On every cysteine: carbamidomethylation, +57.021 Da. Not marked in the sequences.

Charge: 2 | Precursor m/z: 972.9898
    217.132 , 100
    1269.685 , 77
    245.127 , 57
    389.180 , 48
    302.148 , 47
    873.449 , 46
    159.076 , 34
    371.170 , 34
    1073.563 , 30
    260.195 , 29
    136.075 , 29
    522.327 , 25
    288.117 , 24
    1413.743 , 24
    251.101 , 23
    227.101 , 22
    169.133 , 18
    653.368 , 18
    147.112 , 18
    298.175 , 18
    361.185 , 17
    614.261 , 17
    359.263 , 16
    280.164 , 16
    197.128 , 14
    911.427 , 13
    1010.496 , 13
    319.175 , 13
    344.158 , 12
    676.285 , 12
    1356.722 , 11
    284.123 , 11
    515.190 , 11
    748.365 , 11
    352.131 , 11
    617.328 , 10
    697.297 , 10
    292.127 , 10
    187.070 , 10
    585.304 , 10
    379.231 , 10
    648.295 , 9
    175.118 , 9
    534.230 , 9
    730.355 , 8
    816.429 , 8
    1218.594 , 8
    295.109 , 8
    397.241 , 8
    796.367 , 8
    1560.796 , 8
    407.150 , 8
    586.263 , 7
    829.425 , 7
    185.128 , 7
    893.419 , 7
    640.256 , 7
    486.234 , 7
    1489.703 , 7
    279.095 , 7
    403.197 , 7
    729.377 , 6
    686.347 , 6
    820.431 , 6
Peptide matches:
- TGEPFGSPVTVGYMYVLK: 99%
PTMs: none
Elemental formula: C91H137N19O26S
Theoretical neutral mass: 1943.9703 Da
Precursor error: -2.7 ppm
Backbone bonds with an ion: 14 of 17
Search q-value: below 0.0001
From protein: DNA-directed RNA polymerase subunit beta (rpoB, A0A0K2GAJ6)
Taxon: Nitrospira moscoviensis
Order taken from the database: T1-G2, P8-V9, T10-V11
Fragment ions: 136.075: immonium Y | 147.112: y1 | 159.076: b2 | 260.195: y2 | 280.164: internal PVT-H2O | 284.123: internal GEP | 288.117: b3 | 292.127: internal FGS | 298.175: internal PVT | 302.148: internal PFG | 352.131: internal GYM | 359.263: y3 | 389.180: internal PFGS | 397.241: internal PVTV | 486.234: internal PFGSP | 515.190: internal GYMY | 522.327: y4 | 585.304: internal PFGSPV | 617.328: internal PVTVGY | 648.295: a7 | 653.368: y5 | 676.285: b7 | 816.429: y6 | 820.431: y15-H2O++ | 829.425: y15++ | 873.449: y7 | 1073.563: y9 | 1269.685: y11 | 1356.722: y12 | 1413.743: y13 | 1560.796: y14

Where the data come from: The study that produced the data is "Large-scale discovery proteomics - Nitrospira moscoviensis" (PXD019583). The sample originates from Nitrospira moscoviensis. The sample: run type: fraction series; strain: M-1; genome: NZ_CP011801.1; material: cells; medium: NOB mineral salts medium with nitrite; setting: membrane bioreactor, steady state; extract: soluble protein fraction, high pH reversed-phase fractionated; fraction: high pH fraction 6. Protein cleavage by trypsin. These spectra were measured on Q Exactive.